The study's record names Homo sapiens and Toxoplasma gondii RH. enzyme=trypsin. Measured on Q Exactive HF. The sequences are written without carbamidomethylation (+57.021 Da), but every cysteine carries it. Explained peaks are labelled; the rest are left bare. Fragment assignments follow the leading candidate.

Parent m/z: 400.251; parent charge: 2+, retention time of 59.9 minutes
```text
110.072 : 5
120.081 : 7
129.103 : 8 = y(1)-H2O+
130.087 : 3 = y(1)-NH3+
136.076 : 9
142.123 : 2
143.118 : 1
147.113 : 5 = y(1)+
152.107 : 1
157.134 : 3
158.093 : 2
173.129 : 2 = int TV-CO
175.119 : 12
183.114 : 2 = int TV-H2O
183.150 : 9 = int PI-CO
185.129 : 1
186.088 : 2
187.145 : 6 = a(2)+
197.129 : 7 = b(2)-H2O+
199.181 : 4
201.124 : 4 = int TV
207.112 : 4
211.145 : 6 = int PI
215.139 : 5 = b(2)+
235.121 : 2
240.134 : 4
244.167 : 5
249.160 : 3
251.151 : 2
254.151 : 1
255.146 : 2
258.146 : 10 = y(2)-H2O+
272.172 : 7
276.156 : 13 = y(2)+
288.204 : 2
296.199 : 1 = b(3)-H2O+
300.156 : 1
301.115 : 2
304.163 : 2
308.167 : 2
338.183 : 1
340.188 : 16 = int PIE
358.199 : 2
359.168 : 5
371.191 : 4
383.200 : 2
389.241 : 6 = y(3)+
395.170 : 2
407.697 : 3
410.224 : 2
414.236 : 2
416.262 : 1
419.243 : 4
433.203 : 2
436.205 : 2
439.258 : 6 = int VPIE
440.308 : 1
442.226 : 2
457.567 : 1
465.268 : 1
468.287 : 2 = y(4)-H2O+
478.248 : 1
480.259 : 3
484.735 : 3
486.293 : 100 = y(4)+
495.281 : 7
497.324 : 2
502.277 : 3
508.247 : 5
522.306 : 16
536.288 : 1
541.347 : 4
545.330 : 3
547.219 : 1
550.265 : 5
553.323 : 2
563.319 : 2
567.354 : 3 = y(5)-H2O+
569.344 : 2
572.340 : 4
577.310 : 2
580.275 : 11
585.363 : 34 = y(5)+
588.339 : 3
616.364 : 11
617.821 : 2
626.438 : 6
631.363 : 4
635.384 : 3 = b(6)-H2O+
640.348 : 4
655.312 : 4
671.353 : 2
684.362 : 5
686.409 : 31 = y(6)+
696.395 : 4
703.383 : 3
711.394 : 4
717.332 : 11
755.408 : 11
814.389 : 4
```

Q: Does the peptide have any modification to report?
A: No.

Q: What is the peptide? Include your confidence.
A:
#1 LTVPIEK (99%)